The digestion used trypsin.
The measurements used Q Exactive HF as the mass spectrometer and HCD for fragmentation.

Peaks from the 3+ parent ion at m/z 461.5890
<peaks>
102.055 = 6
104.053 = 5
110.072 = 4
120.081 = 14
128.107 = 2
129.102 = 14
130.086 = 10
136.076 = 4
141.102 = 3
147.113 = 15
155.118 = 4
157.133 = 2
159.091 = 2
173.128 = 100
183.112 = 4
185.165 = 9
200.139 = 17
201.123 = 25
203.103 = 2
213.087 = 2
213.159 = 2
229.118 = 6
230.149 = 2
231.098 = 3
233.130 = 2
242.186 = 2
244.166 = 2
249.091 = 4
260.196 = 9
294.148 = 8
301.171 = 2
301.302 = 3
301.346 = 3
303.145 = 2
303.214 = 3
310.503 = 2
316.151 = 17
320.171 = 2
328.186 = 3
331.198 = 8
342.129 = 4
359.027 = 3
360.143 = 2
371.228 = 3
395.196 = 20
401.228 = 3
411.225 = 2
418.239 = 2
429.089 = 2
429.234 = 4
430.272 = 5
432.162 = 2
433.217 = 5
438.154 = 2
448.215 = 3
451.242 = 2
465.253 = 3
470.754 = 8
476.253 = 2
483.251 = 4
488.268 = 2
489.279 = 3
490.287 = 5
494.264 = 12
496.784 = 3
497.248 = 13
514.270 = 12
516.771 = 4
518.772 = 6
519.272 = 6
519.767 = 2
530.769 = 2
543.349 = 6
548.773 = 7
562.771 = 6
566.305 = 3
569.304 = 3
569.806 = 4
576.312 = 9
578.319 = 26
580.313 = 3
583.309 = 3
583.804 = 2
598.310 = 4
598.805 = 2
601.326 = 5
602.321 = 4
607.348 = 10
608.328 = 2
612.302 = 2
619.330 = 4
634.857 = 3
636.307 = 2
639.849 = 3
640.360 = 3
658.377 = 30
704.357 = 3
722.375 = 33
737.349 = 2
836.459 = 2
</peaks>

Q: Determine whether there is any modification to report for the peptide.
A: No modification to report.

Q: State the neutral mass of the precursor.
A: 1381.745 Da, from (m/z − 1.00728) × 3.

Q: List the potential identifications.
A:
1. NIYRLFSADRK (confidence 0.99)

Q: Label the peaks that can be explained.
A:
120.081 → immonium F
129.102 → y1-H2O
130.086 → y1-NH3
136.076 → immonium Y
147.113 → y1
200.139 → a2
303.214 → y2
418.239 → y3
488.268 → y8-NH3²⁺
489.279 → y4
496.784 → y8²⁺
569.304 → y9-H2O²⁺
569.806 → y9-NH3²⁺
576.312 → y5
578.319 → y9²⁺
634.857 → y10²⁺
836.459 → y7
Probably mixed in: SLDLVTM[Oxidation]K (2+, m/z 461.75): b2 201.123, y2 294.148, b3 316.151, y3 395.196, b4 429.234, y4 494.264, y5 607.348, y6 722.375